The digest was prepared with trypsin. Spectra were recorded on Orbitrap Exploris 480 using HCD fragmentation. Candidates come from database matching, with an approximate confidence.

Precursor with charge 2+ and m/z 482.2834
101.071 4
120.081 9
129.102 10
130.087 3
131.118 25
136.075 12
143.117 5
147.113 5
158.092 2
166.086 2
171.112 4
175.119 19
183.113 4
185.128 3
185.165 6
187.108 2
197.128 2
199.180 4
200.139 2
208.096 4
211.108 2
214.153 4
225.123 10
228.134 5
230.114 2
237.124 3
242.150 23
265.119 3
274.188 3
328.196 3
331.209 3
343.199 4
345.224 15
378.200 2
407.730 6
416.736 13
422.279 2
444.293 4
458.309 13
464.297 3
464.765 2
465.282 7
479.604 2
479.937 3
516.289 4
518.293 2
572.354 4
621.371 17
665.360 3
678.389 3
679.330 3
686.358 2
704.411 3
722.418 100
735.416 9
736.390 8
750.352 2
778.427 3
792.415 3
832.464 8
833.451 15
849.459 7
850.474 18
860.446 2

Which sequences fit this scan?
IQTYIAVR - almost certain

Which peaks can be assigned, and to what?
* 175.12 = y1
* 274.19 = y2
* 345.22 = y3
* 458.31 = y4
* 621.37 = y5
* 722.42 = y6
* 850.47 = y7
* 242.15 = b2
* 343.20 = b3
* 158.09 = y1-NH3
* 328.20 = y3-NH3
* 704.41 = y6-H2O
* 832.46 = y7-H2O
* 833.45 = y7-NH3
* 416.74 = y7-H2O 2+
* 225.12 = b2-NH3
* 214.15 = a2
* 143.12 = internal AV-CO
* 171.11 = internal AV
* 185.13 = internal IA
* 230.11 = internal QT
* 237.12 = internal TY-CO
* 265.12 = internal TY
* 378.20 = internal TYI
* 101.07 = imm. Q
* 136.08 = imm. Y
Probably co-isolated: LNYQIVGR/2 at m/z 481.78, with b2 228.13, y3 331.21, y4 444.29, y5 572.35, y6 735.42, y7 849.46